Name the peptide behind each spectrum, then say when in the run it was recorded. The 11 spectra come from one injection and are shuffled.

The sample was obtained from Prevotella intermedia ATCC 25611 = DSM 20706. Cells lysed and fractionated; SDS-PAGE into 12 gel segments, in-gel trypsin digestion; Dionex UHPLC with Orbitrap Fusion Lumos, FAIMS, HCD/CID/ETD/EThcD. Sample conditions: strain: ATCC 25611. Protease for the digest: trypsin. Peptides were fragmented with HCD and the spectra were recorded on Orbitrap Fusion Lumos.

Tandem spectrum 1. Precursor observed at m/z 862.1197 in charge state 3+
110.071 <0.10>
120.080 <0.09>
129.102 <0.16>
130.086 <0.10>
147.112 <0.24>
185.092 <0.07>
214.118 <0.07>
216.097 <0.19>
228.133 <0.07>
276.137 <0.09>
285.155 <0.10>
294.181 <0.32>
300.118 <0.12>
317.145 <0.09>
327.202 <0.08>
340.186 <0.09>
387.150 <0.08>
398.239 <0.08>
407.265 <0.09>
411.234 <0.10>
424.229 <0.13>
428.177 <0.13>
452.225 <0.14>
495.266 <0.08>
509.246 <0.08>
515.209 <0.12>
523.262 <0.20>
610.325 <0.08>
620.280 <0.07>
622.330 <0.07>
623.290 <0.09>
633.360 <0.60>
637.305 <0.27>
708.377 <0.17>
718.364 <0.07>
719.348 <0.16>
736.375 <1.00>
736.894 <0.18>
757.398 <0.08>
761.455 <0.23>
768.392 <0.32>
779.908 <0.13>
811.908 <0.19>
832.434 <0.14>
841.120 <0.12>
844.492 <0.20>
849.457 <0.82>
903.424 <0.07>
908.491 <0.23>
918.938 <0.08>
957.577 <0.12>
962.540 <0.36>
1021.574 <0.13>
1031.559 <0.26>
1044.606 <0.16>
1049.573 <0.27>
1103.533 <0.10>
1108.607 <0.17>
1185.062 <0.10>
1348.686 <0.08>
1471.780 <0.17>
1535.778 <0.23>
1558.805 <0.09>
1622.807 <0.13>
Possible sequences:
* INSHANVIISPSDQSIM[Oxidation]KPEIFK (99%)
Matched peaks: immonium H at 110.071, immonium F at 120.080, y1-H2O at 129.102, y1-NH3 at 130.086, y1 at 147.112, int SP at 185.092, int NV at 214.118, int QS at 216.097, b2 at 228.133, int M[Oxidation]K at 276.137, int ANV at 285.155, y2 at 294.181, int PSD at 300.118, int NVI at 327.202, int PEI at 340.186, int SPSD at 387.150, int ANVI at 398.239, y3 at 407.265, a4 at 424.229, int PSDQ at 428.177, b4 at 452.225, a5 at 495.266, int PSDQS at 515.209, b5 at 523.262, y10-NH3++ at 610.325, b6-NH3 at 620.280, y5 at 633.360, b6 at 637.305, a7 at 708.377, b7-H2O at 718.364, b7-NH3 at 719.348, b7 at 736.375, y20+++ at 757.398, y6 at 761.455, y13++ at 768.392, y14-CH4SO++ at 779.908, y14++ at 811.908, b8-NH3 at 832.434, y7-CH4SO at 844.492, b8 at 849.457, y7 at 908.491, y8-CH4SO at 957.577, b9 at 962.540, y8 at 1021.574, y9-CH4SO at 1044.606, b10 at 1049.573, y9 at 1108.607, b13 at 1348.686, y13-CH4SO at 1471.780, y13 at 1535.778, y14-CH4SO at 1558.805, y14 at 1622.807
RT: 35.2 min

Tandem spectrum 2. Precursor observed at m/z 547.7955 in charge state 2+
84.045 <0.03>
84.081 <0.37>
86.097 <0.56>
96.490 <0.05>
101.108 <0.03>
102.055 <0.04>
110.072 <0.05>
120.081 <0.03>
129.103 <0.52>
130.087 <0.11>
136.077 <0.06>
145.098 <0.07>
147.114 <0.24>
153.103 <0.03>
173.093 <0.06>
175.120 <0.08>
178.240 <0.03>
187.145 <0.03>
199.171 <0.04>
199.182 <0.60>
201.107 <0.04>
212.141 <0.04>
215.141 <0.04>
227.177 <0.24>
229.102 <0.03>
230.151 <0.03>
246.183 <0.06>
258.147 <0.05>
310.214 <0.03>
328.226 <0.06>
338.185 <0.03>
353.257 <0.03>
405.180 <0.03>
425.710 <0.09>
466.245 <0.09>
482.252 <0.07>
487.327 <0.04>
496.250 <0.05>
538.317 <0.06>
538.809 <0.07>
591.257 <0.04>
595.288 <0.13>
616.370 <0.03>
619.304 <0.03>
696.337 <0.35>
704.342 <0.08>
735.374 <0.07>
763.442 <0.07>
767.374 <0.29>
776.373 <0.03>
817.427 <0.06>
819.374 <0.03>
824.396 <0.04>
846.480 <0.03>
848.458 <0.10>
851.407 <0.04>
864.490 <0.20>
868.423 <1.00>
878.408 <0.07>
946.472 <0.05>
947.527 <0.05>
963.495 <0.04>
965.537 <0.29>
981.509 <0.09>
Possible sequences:
* LLTATEQYR (99%)
Matched peaks: immonium E-H2O at 84.045, immonium L/I at 86.097, immonium E at 102.055, immonium Y at 136.077, int TA-CO at 145.098, int TA at 173.093, y1 at 175.120, int LT-CO at 187.145, a2 at 199.182, int LT at 215.141, b2 at 227.177, b3-H2O at 310.214, b3 at 328.226, y2 at 338.185, y7-H2O++ at 425.710, y3 at 466.245, y8-H2O++ at 482.252, y4 at 595.288, y5 at 696.337, y6 at 767.374, y7 at 868.423, y8-H2O at 963.495, y8 at 981.509
Likely interfering peptide: KTTFEQLVK, 2+, precursor 547.32. Ions: y1 at 147.114, b2 at 230.151, y2 at 246.183, y4 at 487.327, y5 at 616.370, b6 at 735.374, y6 at 763.442, b7 at 848.458, y7 at 864.490, b8 at 947.527, y8 at 965.537
RT: 26.7 min

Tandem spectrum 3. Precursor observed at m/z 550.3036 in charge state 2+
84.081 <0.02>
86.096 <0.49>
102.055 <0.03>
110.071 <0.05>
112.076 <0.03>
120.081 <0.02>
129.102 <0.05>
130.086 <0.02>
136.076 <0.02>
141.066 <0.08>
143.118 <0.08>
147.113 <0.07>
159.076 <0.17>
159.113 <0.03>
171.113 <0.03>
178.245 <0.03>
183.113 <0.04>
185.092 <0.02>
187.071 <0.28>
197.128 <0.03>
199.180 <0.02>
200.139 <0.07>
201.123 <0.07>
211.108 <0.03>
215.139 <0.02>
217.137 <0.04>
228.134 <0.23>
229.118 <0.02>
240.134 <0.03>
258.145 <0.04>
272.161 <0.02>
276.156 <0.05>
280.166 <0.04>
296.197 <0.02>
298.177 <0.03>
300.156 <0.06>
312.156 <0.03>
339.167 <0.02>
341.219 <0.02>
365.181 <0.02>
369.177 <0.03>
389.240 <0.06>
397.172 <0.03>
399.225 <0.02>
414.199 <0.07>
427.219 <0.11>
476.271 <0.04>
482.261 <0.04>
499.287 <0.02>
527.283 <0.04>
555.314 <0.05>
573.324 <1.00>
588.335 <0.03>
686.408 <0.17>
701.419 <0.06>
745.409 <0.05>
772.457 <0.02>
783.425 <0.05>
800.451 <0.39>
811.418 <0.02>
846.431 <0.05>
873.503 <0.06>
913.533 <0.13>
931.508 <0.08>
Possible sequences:
* GEINIPSLEK (99%)
Matched peaks: immonium K-NH3 at 84.081, immonium L/I at 86.096, immonium E at 102.055, y1-H2O at 129.102, y1-NH3 at 130.086, y1 at 147.113, a2 at 159.076, int SL-H2O at 183.113, int PS at 185.092, b2 at 187.071, int IN-CO at 200.139, int SL at 201.123, int IN at 228.134, y2-H2O at 258.145, a3 at 272.161, y2 at 276.156, int IPS-H2O at 280.166, int IPS at 298.177, b3 at 300.156, int INI at 341.219, y3 at 389.240, b4-NH3 at 397.172, b4 at 414.199, int PSLE at 427.219, y4 at 476.271, a5 at 499.287, b5 at 527.283, y5-H2O at 555.314, y5 at 573.324, y6 at 686.408, y7-NH3 at 783.425, y7 at 800.451, y8 at 913.533
RT: 36.2 min

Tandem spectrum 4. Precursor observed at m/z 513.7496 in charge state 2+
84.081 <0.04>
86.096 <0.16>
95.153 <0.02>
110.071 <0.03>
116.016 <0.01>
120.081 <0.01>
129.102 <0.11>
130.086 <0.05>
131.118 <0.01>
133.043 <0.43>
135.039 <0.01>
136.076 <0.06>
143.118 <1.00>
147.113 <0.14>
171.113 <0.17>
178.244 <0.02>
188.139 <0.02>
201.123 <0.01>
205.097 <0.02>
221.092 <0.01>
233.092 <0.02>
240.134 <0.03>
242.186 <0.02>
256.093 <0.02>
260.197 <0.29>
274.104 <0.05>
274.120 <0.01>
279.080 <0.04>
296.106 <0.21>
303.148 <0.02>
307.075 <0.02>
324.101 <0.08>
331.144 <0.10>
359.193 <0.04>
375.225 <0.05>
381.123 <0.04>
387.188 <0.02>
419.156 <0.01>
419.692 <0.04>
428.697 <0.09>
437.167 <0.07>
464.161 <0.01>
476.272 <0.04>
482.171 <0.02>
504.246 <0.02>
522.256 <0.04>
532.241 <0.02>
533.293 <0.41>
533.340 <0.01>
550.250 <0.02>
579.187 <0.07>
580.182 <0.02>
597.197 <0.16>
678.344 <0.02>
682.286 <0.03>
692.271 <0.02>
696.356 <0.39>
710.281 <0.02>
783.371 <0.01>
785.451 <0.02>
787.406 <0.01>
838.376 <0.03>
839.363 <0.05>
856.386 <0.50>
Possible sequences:
* GIC[Carbamidomethyl]YGTDIK (99%)
Matched peaks: immonium K-NH3 at 84.081, immonium L/I at 86.096, y1-H2O at 129.102, y1-NH3 at 130.086, immonium C(cam) at 133.043, immonium Y at 136.076, a2 at 143.118, y1 at 147.113, b2 at 171.113, int YG at 221.092, y2-H2O at 242.186, int GTD-H2O at 256.093, y2 at 260.197, int GTD at 274.104, int IC[Carbamidomethyl] at 274.120, int C[Carbamidomethyl]Y-CO at 296.106, a3 at 303.148, int C[Carbamidomethyl]Y at 324.101, b3 at 331.144, y3 at 375.225, int C[Carbamidomethyl]YG at 381.123, int GTDI at 387.188, y7-H2O++ at 419.692, y7++ at 428.697, int YGTD at 437.167, y4 at 476.272, int C[Carbamidomethyl]YGT at 482.171, y5 at 533.293, y6-H2O at 678.344, y6 at 696.356, y7-H2O at 838.376, y7-NH3 at 839.363, y7 at 856.386
RT: 27.1 min

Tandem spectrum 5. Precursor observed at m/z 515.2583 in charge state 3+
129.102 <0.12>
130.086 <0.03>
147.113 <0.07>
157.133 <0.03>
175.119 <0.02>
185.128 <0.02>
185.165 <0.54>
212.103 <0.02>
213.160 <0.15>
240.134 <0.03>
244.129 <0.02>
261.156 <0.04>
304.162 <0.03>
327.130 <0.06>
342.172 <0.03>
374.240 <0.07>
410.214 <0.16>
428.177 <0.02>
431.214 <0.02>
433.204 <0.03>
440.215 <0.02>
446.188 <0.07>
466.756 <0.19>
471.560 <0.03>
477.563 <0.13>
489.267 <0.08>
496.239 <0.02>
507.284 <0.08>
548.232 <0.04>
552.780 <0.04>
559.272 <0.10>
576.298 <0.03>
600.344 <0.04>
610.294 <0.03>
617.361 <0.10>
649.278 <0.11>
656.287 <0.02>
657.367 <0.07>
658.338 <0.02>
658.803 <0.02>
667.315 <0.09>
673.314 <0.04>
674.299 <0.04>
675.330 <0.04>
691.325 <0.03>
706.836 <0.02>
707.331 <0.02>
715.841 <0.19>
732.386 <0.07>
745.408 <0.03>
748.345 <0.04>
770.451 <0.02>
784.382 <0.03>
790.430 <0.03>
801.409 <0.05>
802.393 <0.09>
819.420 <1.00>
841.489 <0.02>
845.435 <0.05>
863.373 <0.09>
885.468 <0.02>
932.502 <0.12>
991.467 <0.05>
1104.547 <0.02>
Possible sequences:
* IPNDLKDVTDEER (99%)
Matched peaks: y1 at 175.119, y2 at 304.162, y3 at 433.204, b4 at 440.215, y12+++ at 477.563, y8++ at 496.239, y4 at 548.232, y9++ at 552.780, y10++ at 610.294, y5 at 649.278, y11-NH3++ at 658.803, y11++ at 667.315, y12-H2O++ at 706.836, y12-NH3++ at 707.331, y12++ at 715.841, y6 at 748.345, y7 at 863.373, y8 at 991.467, y9 at 1104.547
RT: 28.8 min

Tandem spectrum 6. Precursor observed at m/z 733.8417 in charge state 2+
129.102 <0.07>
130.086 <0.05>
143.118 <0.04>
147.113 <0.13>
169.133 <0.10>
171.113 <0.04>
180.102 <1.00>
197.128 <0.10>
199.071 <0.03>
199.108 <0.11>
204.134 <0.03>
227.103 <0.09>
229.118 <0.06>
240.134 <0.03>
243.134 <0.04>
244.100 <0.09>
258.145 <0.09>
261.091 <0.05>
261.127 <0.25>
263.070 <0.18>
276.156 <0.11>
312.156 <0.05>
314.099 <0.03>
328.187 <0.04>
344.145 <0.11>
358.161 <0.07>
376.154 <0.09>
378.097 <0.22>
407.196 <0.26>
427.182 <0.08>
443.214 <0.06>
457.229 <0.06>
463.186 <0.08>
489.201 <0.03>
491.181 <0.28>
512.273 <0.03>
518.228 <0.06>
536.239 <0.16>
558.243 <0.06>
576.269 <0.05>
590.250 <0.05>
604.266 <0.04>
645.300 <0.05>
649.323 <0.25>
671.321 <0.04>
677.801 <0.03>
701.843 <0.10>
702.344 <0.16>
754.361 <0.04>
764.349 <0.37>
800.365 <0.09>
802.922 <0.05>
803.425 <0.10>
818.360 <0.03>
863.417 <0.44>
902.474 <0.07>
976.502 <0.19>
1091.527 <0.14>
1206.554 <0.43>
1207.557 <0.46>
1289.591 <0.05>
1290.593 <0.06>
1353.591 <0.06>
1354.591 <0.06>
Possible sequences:
* IM[Oxidation]DDIVDLEMEK (99%)
Matched peaks: y1-H2O at 129.102, y1-NH3 at 130.086, y1 at 147.113, b2-CH4SO at 197.128, int DI at 229.118, int LE at 243.134, y2-H2O at 258.145, int EM at 261.091, b2 at 261.127, int M[Oxidation]D at 263.070, y2 at 276.156, b3-CH4SO at 312.156, int DIV at 328.187, int DDI at 344.145, int DLE at 358.161, b3 at 376.154, int M[Oxidation]DD at 378.097, y3 at 407.196, b4-CH4SO at 427.182, int DDIV at 443.214, int VDLE at 457.229, a4 at 463.186, int DLEM at 489.201, b4 at 491.181, y4-H2O at 518.228, y4 at 536.239, a5 at 576.269, b5 at 604.266, y5 at 649.323, precursor-CH4SO++ at 701.843, precursor-CH4SO++ isotope at 702.344, b7-CH4SO at 754.361, y6 at 764.349, b7 at 818.360, y7 at 863.417, y8 at 976.502, y9 at 1091.527, y10 at 1206.554, y10 isotope at 1207.557, y11-CH4SO at 1289.591, y11-CH4SO isotope at 1290.593, y11 at 1353.591, y11 isotope at 1354.591
RT: 41.2 min

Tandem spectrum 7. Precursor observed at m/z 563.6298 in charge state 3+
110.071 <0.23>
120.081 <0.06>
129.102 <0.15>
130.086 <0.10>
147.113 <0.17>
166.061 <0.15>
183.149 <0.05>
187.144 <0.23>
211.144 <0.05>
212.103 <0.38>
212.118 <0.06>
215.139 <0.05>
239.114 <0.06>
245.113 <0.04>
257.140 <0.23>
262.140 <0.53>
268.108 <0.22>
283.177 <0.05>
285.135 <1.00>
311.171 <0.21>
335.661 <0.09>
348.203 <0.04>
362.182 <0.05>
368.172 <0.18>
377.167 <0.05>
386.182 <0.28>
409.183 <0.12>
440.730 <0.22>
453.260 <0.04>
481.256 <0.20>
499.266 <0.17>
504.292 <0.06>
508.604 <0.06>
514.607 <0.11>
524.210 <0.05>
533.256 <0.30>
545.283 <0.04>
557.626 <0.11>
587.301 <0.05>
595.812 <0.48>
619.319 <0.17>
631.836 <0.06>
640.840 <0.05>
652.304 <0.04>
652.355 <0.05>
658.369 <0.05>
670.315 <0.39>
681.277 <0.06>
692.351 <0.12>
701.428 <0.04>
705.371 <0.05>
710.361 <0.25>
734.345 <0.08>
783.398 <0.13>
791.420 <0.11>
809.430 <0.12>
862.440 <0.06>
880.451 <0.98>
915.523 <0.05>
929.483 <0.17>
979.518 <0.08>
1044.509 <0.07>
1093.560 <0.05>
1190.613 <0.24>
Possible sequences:
* FHTIPNVPLHGVDDK (99%)
Matched peaks: immonium H at 110.071, immonium F at 120.081, y1-H2O at 129.102, y1-NH3 at 130.086, y1 at 147.113, int IP-CO at 183.149, int TI-CO at 187.144, int IP at 211.144, int PN at 212.103, int TI at 215.139, int HT at 239.114, y2-NH3 at 245.113, a2 at 257.140, y2 at 262.140, b2 at 285.135, int PNV at 311.171, y6++ at 335.661, int PLH at 348.203, b3-H2O at 368.172, y3 at 377.167, b3 at 386.182, int HGVD at 409.183, y8++ at 440.730, b4-H2O at 481.256, b4 at 499.266, int PLHGV at 504.292, y14+++ at 514.607, y5 at 533.256, precursor-H2O+++ at 557.626, y11-NH3++ at 587.301, y11++ at 595.812, int PLHGVD at 619.319, y6-H2O at 652.304, y12++ at 652.355, int PNVPLH at 658.369, y6 at 670.315, b6-H2O at 692.351, b13-H2O++ at 705.371, b6 at 710.361, y7 at 783.398, b7-H2O at 791.420, b7 at 809.430, y8-H2O at 862.440, y8 at 880.451, y9 at 979.518, y10 at 1093.560, y11 at 1190.613
RT: 31.0 min

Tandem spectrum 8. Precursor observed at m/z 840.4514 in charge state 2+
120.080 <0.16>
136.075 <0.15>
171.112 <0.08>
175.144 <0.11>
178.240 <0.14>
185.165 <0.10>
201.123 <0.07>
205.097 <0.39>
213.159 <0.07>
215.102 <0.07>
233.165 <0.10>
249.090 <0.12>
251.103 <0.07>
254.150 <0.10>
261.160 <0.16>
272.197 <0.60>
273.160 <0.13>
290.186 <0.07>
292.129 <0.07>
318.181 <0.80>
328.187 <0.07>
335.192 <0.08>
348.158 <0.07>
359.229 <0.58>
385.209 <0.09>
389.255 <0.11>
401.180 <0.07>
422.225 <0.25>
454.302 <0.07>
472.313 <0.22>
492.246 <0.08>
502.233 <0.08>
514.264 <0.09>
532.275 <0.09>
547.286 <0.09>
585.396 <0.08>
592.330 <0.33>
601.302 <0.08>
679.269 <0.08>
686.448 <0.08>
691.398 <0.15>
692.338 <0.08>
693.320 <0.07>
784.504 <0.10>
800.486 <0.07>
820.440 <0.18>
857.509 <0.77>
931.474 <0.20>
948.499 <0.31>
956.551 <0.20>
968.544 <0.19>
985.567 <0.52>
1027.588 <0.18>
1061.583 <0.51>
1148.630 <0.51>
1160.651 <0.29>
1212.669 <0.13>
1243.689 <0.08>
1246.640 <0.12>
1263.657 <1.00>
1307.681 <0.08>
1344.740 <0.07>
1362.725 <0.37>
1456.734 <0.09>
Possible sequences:
* GTLTM[Oxidation]VIQEVGLSSTK (99%)
Matched peaks: b3-H2O at 254.150, y3 at 335.192, int TM[Oxidation]V at 348.158, y4 at 422.225, b5-H2O at 502.233, y6 at 592.330, b6-H2O at 601.302, y7 at 691.398, y8 at 820.440, y9-NH3 at 931.474, y9 at 948.499, y10 at 1061.583, y11 at 1160.651, y12-CH4SO at 1243.689, y12 at 1307.681, y13-CH4SO at 1344.740
RT: 46.6 min

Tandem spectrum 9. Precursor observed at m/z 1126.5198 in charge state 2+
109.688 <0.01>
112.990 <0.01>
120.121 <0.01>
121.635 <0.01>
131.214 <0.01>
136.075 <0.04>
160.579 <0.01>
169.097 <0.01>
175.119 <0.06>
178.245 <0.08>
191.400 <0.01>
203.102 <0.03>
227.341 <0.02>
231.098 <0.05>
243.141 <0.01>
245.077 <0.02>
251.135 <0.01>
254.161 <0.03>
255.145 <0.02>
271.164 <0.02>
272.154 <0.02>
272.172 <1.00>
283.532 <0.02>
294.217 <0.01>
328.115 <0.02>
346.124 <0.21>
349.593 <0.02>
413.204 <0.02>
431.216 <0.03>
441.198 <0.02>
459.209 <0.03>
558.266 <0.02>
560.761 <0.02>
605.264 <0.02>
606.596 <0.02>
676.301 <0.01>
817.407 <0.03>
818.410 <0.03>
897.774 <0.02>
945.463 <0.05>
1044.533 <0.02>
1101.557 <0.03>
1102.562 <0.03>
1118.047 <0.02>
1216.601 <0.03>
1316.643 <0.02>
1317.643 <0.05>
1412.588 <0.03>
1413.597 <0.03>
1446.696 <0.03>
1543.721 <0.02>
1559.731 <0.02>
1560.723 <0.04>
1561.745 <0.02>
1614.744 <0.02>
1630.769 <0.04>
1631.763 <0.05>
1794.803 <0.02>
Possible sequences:
* TEDLYANETNGVQSTELDPR (99%)
Matched peaks: immonium Y at 136.075, y1 at 175.119, a2 at 203.102, b2 at 231.098, int ED at 245.077, y2-H2O at 254.161, y2-NH3 at 255.145, y2 at 272.172, b3-H2O at 328.115, b3 at 346.124, a4 at 431.216, b4-H2O at 441.198, b4 at 459.209, y7 at 817.407, y7 isotope at 818.410, y8 at 945.463, y9 at 1044.533, y10 at 1101.557, y10 isotope at 1102.562, y12 at 1316.643, y14 at 1559.731, y14 isotope at 1560.723, y15 at 1630.769, y15 isotope at 1631.763
RT: 36.2 min

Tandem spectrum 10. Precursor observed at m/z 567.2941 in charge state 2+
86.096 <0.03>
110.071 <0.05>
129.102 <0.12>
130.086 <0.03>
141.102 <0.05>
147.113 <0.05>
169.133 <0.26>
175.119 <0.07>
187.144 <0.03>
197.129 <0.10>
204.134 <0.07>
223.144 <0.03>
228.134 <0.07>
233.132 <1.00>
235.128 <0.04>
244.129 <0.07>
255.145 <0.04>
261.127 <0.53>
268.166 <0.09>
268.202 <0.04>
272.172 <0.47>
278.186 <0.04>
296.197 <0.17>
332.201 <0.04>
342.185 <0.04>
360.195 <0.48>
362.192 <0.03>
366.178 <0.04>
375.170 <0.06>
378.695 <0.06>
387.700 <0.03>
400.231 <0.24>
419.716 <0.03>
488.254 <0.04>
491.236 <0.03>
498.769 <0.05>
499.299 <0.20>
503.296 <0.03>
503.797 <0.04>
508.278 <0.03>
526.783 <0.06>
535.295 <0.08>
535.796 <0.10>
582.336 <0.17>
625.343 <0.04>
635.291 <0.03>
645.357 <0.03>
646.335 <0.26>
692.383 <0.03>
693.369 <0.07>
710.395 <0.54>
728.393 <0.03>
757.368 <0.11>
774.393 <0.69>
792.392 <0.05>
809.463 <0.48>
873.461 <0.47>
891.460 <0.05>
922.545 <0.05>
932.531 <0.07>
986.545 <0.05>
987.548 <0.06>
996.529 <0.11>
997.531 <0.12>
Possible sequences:
* M[Oxidation]LVQM[Oxidation]VQPR (99%)
Matched peaks: immonium L/I at 86.096, y1 at 175.119, b2-CH4SO at 197.129, int VQ at 228.134, a2 at 233.132, y2-NH3 at 255.145, b2 at 261.127, y2 at 272.172, b3-CH4SO at 296.197, a3 at 332.201, b3-H2O at 342.185, b3 at 360.195, int VQM[Oxidation] at 375.170, y6++ at 387.700, y3 at 400.231, b4 at 488.254, y4 at 499.299, precursor-CH4SO++ at 535.295, precursor-CH4SO++ isotope at 535.796, y5-CH4SO at 582.336, b5 at 635.291, y5 at 646.335, y6-CH4SO at 710.395, y6-NH3 at 757.368, y6 at 774.393, y7-CH4SO at 809.463, y7 at 873.461, y8-CH4SO at 922.545, y8 at 986.545, y8 isotope at 987.548
RT: 24.4 min

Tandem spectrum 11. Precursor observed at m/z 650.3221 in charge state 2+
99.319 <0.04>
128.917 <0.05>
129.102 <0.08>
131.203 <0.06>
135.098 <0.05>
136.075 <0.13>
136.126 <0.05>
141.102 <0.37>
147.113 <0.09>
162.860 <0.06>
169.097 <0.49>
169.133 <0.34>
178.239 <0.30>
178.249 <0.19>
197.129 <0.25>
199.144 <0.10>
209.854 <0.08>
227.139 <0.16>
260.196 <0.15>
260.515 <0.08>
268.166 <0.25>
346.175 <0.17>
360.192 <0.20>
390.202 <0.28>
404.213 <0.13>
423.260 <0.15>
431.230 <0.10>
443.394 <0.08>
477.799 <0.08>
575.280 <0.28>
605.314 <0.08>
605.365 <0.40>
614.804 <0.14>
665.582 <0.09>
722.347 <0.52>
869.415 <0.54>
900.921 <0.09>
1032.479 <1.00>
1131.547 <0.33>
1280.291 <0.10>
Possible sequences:
* APVYFFGNGAEK (99%)
Matched peaks: y1-H2O at 129.102, immonium Y at 136.075, a2 at 141.102, y1 at 147.113, b2 at 169.097, int PV-CO at 169.133, int PV at 197.129, b3 at 268.166, int PVY at 360.192, y4 at 404.213, b4 at 431.230, y6 at 575.280, y11++ at 614.804, y7 at 722.347, y8 at 869.415, y9 at 1032.479, y10 at 1131.547
RT: 36.3 min